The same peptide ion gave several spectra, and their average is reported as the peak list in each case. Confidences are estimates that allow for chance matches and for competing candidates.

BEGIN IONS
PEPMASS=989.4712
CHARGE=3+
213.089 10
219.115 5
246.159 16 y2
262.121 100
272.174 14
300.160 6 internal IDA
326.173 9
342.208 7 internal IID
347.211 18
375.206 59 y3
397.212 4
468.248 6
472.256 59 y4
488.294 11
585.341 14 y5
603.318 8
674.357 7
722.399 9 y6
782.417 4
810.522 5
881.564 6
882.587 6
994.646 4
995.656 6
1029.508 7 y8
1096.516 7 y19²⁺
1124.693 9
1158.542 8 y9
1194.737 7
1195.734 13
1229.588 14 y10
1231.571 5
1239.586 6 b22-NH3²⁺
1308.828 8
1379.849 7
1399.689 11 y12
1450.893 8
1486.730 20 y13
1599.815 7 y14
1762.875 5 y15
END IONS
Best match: F(+44.99)AIIDAVNGEEYLSGLAEC(+57.02)FHLPEAR, probability 0.99
Modifications: nitration on F1 and carbamidomethylation on C19; Formula: C131H196N34O43S; Calculated monoisotopic mass: 2965.3916 Da; Matched intensity: 48%; Protein match: Acetate kinase (ackA, P0A6A3); Location: 18-43

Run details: The specimen is from Escherichia coli. Ions fragmented via HCD.